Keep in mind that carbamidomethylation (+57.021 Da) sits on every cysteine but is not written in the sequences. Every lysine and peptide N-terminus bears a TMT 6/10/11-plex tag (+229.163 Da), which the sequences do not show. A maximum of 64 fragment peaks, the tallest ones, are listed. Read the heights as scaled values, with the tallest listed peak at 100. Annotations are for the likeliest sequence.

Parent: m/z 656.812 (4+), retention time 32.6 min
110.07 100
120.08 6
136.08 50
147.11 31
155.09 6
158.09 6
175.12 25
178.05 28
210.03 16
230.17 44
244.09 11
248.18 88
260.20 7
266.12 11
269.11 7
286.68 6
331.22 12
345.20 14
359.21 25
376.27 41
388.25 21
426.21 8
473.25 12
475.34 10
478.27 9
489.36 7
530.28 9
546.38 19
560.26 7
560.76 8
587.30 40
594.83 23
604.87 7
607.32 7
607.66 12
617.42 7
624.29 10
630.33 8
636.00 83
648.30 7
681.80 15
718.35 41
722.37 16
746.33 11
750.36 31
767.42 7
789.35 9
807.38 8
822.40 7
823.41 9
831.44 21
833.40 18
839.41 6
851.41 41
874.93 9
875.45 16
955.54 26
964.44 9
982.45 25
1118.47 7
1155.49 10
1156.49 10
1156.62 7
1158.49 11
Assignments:
376.27  y1 +K
489.36  y2 +L
546.38  y3 +G
617.42  y4 +A
345.20  b1 +D
473.25  b2 +Q
530.28  b3 +G
587.30  b4 +G
750.36  b5 +Y
851.41  b6 +T
982.45  b7 +M
560.26  b8^2 +H
624.29  b9^2 +Q
681.80  b10^2 +D
833.40  b6-H2O
964.44  b7-H2O
722.37  a5
823.41  a6
244.09  internal DAG
110.07  immonium H
136.08  immonium Y
230.17  whole tag
560.76  b8^2 13C
Likeliest peptide: DQGGYTMHQDQEGDTDAGLK
Probability: 99%
PTMs: only the fixed ones | Molecular formula: C103[13C]8H172N28[15N]2O41S | Source protein: Microtubule-associated protein tau (MAPT, P10636) | Location: 25-44 | Species: Homo sapiens | Observed mass: 2623.219 Da

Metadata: Proteolytic enzyme: trypsin.